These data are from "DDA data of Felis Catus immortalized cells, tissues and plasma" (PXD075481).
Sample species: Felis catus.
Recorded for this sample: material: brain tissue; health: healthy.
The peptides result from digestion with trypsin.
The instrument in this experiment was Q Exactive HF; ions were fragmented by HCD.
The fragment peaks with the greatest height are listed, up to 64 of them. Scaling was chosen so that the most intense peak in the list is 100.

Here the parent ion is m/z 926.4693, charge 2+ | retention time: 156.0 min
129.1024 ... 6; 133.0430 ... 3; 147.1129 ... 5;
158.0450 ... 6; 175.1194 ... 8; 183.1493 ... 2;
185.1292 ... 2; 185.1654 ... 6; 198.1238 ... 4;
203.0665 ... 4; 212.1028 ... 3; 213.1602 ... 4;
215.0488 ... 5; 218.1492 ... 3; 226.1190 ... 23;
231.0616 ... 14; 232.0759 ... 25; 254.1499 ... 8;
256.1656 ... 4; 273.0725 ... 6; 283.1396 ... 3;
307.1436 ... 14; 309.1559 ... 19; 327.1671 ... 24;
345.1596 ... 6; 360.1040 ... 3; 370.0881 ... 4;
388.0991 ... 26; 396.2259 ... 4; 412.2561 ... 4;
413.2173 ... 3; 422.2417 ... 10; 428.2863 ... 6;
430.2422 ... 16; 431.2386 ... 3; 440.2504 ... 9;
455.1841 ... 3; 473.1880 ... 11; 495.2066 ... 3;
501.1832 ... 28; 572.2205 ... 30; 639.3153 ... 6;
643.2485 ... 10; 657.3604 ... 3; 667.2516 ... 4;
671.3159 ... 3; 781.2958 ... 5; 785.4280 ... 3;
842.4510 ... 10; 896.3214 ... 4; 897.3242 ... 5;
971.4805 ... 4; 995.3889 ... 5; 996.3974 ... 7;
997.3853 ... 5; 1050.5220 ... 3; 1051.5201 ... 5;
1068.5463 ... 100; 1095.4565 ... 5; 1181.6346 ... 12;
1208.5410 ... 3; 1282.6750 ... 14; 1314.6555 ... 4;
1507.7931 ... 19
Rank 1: AC(+57.02)LPQTLPEGGANLPSAR (confidence 0.99)
Mods: carbamidomethylation on C2; Theoretical neutral mass: 1850.9309 Da; Mass error: -3.7 ppm; Intensity explained: 47%; Bonds covered: 9 of 17; From protein: Mitochondrial fission factor (MFF, A0ABI7ZZE7); Residues: 208-225; Neutral mass: 1850.924 Da
Assigned peaks:
129.1024 ... 6 <?>; 133.0430 ... 3 <imm C(cam)>; 147.1129 ... 5 <?>;
158.0450 ... 6 <?>; 175.1194 ... 8 <y1>; 183.1493 ... 2 <?>;
185.1292 ... 2 <?>; 185.1654 ... 6 <?>; 198.1238 ... 4 <?>;
203.0665 ... 4 <?>; 212.1028 ... 3 <?>; 213.1602 ... 4 <?>;
215.0488 ... 5 <?>; 218.1492 ... 3 <?>; 226.1190 ... 23 <?>;
231.0616 ... 14 <?>; 232.0759 ... 25 <b2>; 254.1499 ... 8 <?>;
256.1656 ... 4 <?>; 273.0725 ... 6 <?>; 283.1396 ... 3 <?>;
307.1436 ... 14 <?>; 309.1559 ... 19 <internal PQT-H2O>; 327.1671 ... 24 <internal PQT>;
345.1596 ... 6 <b3>; 360.1040 ... 3 <?>; 370.0881 ... 4 <?>;
388.0991 ... 26 <?>; 396.2259 ... 4 <internal ANLP>; 412.2561 ... 4 <?>;
413.2173 ... 3 <y4-NH3>; 422.2417 ... 10 <?>; 428.2863 ... 6 <?>;
430.2422 ... 16 <y4>; 431.2386 ... 3 <?>; 440.2504 ... 9 <internal LPQT>;
455.1841 ... 3 <?>; 473.1880 ... 11 <?>; 495.2066 ... 3 <?>;
501.1832 ... 28 <?>; 572.2205 ... 30 <?>; 639.3153 ... 6 <?>;
643.2485 ... 10 <?>; 657.3604 ... 3 <?>; 667.2516 ... 4 <?>;
671.3159 ... 3 <b6>; 781.2958 ... 5 <?>; 785.4280 ... 3 <y8>;
842.4510 ... 10 <y9>; 896.3214 ... 4 <?>; 897.3242 ... 5 <?>;
971.4805 ... 4 <?>; 995.3889 ... 5 <?>; 996.3974 ... 7 <?>;
997.3853 ... 5 <?>; 1050.5220 ... 3 <?>; 1051.5201 ... 5 <y11-NH3>;
1068.5463 ... 100 <y11>; 1095.4565 ... 5 <?>; 1181.6346 ... 12 <y12>;
1208.5410 ... 3 <?>; 1282.6750 ... 14 <y13>; 1314.6555 ... 4 <?>;
1507.7931 ... 19 <y15>